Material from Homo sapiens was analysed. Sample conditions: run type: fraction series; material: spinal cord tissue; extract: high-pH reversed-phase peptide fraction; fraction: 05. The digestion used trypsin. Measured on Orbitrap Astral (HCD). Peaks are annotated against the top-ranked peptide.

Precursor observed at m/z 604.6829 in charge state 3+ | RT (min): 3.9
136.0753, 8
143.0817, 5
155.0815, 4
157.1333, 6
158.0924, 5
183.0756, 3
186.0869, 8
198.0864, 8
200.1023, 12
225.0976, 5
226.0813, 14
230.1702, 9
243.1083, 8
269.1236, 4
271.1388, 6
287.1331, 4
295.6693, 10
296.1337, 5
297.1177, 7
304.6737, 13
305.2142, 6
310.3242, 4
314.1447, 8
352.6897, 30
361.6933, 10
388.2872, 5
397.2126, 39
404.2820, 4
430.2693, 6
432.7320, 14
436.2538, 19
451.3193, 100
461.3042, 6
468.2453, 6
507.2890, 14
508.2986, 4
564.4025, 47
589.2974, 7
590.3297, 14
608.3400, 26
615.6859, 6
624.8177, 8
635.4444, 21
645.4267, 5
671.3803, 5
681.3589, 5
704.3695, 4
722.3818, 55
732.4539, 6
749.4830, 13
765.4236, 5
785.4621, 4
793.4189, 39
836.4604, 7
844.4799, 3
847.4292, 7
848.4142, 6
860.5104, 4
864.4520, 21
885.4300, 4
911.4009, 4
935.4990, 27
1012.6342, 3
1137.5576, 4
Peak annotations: y1 +K(tmtpro) (451.3193), y2 +I (564.4025), y3 +A (635.4444), y4 +N (749.4830), b1 +(tmtpro)-M (436.2538), b2 +A (507.2890), b3 +T (608.3400), b4 +N (722.3818), b5 +A (793.4189), b6 +A (864.4520), b7 +A (935.4990), y4-NH3 (732.4539), y5-NH3 (860.5104), b3-H2O (590.3297), b4-H2O (704.3695), b6-NH3 (847.4292), a5 (765.4236), a6 (836.4604), int. AA (143.0817), int. NA-CO (158.0924), int. NA (186.0869), int. AQ (200.1023), int. QN (243.1083), int. ATN-H2O (269.1236), int. AAQ (271.1388), int. ATN (287.1331), int. AQN (314.1447), whole tag (305.2142)
Top candidate: (tmtpro)-MATNAAAQNAIK(tmtpro) - 99%
Chemical formula: C65[13C]14H136N18[15N]4O23S
Matched intensity: 64%
Cleavages seen: 11 of 11
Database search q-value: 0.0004
Source protein: Talin-1 (TLN1, Q9Y490)
Species: Homo sapiens
Order not fixed by the main ion series: none